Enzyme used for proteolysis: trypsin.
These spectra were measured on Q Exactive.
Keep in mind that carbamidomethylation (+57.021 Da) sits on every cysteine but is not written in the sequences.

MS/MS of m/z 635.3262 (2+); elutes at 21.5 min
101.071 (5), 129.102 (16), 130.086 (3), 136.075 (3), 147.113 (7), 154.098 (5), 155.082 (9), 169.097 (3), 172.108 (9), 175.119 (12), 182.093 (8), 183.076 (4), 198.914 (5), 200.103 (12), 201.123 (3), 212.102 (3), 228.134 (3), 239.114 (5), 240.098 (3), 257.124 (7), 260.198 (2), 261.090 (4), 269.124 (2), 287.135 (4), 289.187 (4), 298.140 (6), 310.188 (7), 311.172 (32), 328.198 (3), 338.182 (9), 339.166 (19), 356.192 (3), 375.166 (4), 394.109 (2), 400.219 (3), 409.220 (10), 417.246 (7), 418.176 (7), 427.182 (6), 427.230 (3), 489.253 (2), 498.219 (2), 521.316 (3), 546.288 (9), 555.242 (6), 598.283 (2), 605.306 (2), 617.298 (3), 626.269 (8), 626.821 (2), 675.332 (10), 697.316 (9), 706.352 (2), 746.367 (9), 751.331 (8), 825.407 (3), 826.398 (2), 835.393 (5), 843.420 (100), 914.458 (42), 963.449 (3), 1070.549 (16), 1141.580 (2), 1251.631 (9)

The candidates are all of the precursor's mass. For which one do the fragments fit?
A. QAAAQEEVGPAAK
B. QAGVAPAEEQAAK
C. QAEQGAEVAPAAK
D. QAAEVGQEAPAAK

QAGVAPAEEQAAK, candidate B. b and y ion matches: 5 for A, 14 for B, 5 for C and 5 for D.

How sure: near certain, 99%
Fragment ions: a1 = 101.071, y1-H2O = 129.102, y1-NH3 = 130.086, y1 = 147.113, AP internal = 169.097, a2 = 172.108, b2-H2O = 182.093, b2-NH3 = 183.076, b2 = 200.103, y2-NH3 = 201.123, AGV internal = 228.134, b3-H2O = 239.114, b3-NH3 = 240.098, b3 = 257.124, y3 = 289.187, PAE internal = 298.140, a4 = 328.198, b4-H2O = 338.182, b4-NH3 = 339.166, b4 = 356.192, y4-NH3 = 400.219, b5-H2O = 409.220, y4 = 417.246, PAEE internal = 427.182, b5 = 427.230, y5 = 546.288, PAEEQ internal = 555.242, y6 = 675.332, b8-H2O = 706.352, y7 = 746.367, y8-H2O = 825.407, y8-NH3 = 826.398, b9-H2O = 835.393, y8 = 843.420, y9 = 914.458, b10-H2O = 963.449, y11 = 1070.549, y12 = 1141.580